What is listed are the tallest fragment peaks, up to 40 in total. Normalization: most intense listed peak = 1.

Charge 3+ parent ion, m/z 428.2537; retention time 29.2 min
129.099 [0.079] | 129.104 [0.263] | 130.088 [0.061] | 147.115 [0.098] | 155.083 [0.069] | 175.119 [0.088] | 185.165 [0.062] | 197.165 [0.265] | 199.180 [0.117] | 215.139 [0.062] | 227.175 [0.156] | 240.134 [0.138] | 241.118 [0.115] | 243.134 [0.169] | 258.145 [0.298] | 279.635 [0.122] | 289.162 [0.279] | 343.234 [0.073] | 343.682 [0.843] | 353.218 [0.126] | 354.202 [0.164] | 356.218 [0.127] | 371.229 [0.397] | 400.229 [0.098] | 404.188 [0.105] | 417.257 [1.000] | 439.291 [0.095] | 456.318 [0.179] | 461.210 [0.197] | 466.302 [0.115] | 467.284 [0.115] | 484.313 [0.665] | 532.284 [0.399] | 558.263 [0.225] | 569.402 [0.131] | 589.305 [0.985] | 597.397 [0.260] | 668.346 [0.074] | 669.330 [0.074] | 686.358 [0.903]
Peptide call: KELLLPGN[Deamidated]NRK
Confidence: 98%
Could also be: none
Modifications: deamidation on N8
Formula: C56H99N17O17
Mass error: -0.9 ppm
Explained intensity: 83%
Protein's organism: Homo sapiens
Observed mass: 1281.739 Da
Peak annotations:
129.104,y(1)-H2O+
130.088,y(1)-NH3+
147.115,y(1)+
155.083,int. PG
199.180,int. LL-CO
215.139,int. EL-CO
227.175,int. LL
240.134,b(2)-H2O+
241.118,b(2)-NH3+
243.134,int. EL
258.145,b(2)+
343.234,a(3)+
343.682,y(6)++
353.218,b(3)-H2O+
354.202,b(3)-NH3+
356.218,int. ELL
371.229,b(3)+
417.257,y(3)+
456.318,a(4)+
466.302,b(4)-H2O+
467.284,b(4)-NH3+
484.313,b(4)+
532.284,y(4)+
569.402,a(5)+
589.305,y(5)+
597.397,b(5)+
669.330,y(6)-NH3+
686.358,y(6)+

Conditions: Origin (species): Homo sapiens. Conditions of this sample: clinical group: histologically normal; time: adult; material: lung; extract: SDS-PAGE gel protein fractionation; method: gel fractionation, LTQ Orbitrap Elite; fraction: 09. Digestion of the proteins employed trypsin. The fragmentation method was HCD.